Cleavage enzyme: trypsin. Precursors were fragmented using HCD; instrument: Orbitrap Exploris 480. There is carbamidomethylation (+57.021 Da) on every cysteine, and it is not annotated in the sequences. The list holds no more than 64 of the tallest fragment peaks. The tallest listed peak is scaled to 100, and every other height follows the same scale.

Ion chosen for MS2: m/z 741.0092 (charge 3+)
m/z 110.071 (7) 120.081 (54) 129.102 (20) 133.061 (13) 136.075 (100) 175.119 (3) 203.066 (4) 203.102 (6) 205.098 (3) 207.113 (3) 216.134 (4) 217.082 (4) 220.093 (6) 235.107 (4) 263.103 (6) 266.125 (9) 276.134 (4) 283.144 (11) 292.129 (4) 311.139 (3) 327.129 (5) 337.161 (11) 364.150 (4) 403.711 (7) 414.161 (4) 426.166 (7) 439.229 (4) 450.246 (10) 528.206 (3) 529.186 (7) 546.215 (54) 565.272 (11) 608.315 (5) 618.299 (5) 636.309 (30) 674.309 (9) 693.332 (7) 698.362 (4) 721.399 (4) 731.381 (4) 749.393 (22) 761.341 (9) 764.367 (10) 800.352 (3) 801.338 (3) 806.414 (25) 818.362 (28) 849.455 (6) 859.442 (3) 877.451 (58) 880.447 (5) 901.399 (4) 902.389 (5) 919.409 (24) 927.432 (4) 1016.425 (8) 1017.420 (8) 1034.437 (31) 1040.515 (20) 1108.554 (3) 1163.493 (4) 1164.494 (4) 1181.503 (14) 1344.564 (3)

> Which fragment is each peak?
[(133.061, "y(1) +N"), (220.093, "y(2) +S"), (546.215, "y(6)"), (674.309, "y(7) +K"), (761.341, "y(8) +S"), (818.362, "y(9) +G"), (919.409, "y(10) +T"), (1034.437, "y(11) +D"), (1181.503, "y(12) +F"), (1344.564, "y(13) +Y"), (266.125, "b(3) +AGH"), (337.161, "b(4) +A"), (450.246, "b(5) +I"), (565.272, "b(6) +D"), (636.309, "b(7) +A"), (749.393, "b(8) +I"), (806.414, "b(9) +G"), (403.711, "b(9)++"), (877.451, "b(10) +A"), (439.229, "b(10)++"), (1040.515, "b(11) +Y"), (203.066, "y(2)-NH3"), (528.206, "y(6)-H2O"), (529.186, "y(6)-NH3"), (800.352, "y(9)-H2O"), (801.338, "y(9)-NH3"), (901.399, "y(10)-H2O"), (902.389, "y(10)-NH3"), (1016.425, "y(11)-H2O"), (1163.493, "y(12)-H2O"), (618.299, "b(7)-H2O"), (731.381, "b(8)-H2O"), (859.442, "b(10)-H2O"), (693.332, "b(14)-H2O++"), (608.315, "a(7)"), (721.399, "a(8)"), (849.455, "a(10)"), (207.113, "int AY-CO"), (216.134, "int SK"), (217.082, "int DT"), (235.107, "int AY"), (263.103, "int FD"), (283.144, "int YF-CO"), (292.129, "int GAY"), (311.139, "int YF"), (327.129, "int PGGD"), (364.150, "int FDT"), (414.161, "int PGGDS"), (426.166, "int YFD"), (110.071, "H immonium"), (120.081, "F immonium"), (136.075, "Y immonium"), (1017.420, "y(11)-H2O 13C"), (1164.494, "y(12)-H2O 13C")]

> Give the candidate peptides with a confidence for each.
AGHAIDAIGAYFDTGSKPGGDSN
Probability: 99%
Alternative assignments: none close

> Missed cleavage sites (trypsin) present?
The peptide contains none.

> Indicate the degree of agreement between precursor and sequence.
The calculated m/z comes out at 741.0101, for an error of -1.2 ppm.